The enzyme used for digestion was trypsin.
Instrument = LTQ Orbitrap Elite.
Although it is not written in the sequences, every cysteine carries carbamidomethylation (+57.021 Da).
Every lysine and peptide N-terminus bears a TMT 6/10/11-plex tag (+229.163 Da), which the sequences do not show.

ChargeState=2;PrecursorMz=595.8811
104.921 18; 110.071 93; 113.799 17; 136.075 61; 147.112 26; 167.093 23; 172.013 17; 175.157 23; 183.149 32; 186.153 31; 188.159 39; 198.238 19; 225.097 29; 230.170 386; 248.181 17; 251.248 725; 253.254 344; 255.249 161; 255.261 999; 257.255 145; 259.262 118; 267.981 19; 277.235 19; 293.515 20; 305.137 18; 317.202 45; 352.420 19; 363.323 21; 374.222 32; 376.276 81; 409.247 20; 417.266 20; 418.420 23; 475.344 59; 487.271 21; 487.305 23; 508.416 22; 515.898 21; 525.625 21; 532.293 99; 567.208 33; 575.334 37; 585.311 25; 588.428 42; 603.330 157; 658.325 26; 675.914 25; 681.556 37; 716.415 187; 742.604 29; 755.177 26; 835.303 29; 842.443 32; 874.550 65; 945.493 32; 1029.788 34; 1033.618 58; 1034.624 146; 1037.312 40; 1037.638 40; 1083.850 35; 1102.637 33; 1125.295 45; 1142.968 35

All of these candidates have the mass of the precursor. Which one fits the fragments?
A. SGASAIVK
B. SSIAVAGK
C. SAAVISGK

A: SGASAIVK. Matched b and y ions stand at 9 for A, 3 for B and 3 for C.

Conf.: 0.98
Peak identities: 230.170 = whole tag, 716.415 = b6, 603.330 = b5, 532.293 = b4, 376.276 = y1, 874.550 = y7, 475.344 = y2, 317.202 = b1, 588.428 = y3, 575.334 = a5, 374.222 = b2, 417.266 = a3